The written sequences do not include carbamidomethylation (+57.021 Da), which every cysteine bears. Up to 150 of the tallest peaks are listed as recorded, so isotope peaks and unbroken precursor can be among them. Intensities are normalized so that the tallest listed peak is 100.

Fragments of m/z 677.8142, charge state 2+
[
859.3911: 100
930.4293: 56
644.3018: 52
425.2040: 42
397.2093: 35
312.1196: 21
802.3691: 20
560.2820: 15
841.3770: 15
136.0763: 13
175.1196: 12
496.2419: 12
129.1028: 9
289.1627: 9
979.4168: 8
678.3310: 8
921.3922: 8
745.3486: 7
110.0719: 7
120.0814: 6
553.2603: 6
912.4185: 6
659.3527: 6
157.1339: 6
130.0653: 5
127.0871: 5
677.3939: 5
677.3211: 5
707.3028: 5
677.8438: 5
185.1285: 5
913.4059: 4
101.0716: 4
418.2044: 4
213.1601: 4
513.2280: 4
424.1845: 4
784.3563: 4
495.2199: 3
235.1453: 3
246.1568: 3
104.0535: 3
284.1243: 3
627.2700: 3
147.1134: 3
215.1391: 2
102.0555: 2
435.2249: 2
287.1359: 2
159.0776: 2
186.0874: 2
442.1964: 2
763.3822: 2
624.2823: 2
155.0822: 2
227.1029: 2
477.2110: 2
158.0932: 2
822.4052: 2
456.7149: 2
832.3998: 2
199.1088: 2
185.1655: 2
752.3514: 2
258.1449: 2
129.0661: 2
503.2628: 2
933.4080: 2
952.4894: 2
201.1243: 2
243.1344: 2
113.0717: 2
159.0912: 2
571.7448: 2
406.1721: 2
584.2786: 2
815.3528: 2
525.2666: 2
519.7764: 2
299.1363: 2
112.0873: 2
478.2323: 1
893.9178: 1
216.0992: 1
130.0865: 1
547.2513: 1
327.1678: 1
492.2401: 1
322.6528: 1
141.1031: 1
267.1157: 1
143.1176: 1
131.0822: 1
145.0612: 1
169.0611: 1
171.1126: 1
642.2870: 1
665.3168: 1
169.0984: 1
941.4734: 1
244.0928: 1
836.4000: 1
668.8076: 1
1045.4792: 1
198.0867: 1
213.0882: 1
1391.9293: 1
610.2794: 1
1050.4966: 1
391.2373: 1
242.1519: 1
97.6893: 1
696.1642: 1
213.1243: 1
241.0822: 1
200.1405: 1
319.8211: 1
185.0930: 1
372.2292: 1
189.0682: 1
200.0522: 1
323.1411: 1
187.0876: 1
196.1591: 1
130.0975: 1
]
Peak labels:
y1 +R	175.1196
y2 +N	289.1627
y3 +E	418.2044
y4 +E	547.2513
y5 +P	644.3018
y6 +T	745.3486
y7 +G	802.3691
y8 +G	859.3911
y9 +A	930.4293
b2 +[-17.0265]-QE	241.0822
b3 +A	312.1196
b4 +L	425.2040
b5 +A	496.2419
b6 +G	553.2603
b7 +G	610.2794
y1-NH3	158.0932
y5-NH3	627.2700
y7-H2O	784.3563
y8-H2O	841.3770
y9-H2O	912.4185
y9-NH3	913.4059
y9-H2O++	456.7149
b5-H2O	478.2323
a2	213.0882
a3	284.1243
a4	397.2093
a6	525.2666
precursor-H2O++	668.8076
internal AG	129.0661
internal GT-CO	131.0822
internal AL-CO	157.1339
internal GT	159.0776
internal TP-CO	171.1126
internal AL	185.1285
internal AGG	186.0874
internal GGT-H2O	198.0867
internal TP	199.1088
internal GGT	216.0992
internal PE	227.1029
internal LAG	242.1519
internal EN	244.0928
internal AGGT	287.1359
Imm-Q	101.0716
Imm-E	102.0555
Imm-R-NH3	112.0873
Top candidate: [-17.0265]-QEALAGGTPEENR - 99%
Modifications: cyclisation to pyroglutamate on the N-terminus
Share of listed intensity explained: 68%
Bonds covered: 11 of 12
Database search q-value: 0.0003
From protein: Anthranilate phosphoribosyltransferase (trpD, A0A3R8Z0A7)
Protein's organism: Enterobacter cloacae
Neutral mass: 1353.614 Da
Order taken from the database: Q1-E2

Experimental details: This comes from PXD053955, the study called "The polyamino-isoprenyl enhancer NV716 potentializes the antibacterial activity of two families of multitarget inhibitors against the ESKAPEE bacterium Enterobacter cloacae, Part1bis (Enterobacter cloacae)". Sample: Enterobacter cloacae. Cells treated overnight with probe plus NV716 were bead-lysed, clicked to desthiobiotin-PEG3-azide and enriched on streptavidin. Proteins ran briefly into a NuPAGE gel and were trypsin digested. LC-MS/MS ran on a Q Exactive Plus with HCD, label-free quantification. Conditions of this sample: strain: ATCC 23355; material: cell lysate; extract: streptavidin enrichment of click-labelled proteins. The sample was digested using trypsin. Acquired on Q Exactive Plus. These are deconvoluted peaks, so an ion of higher charge, the precursor included, can appear at its 1+ m/z.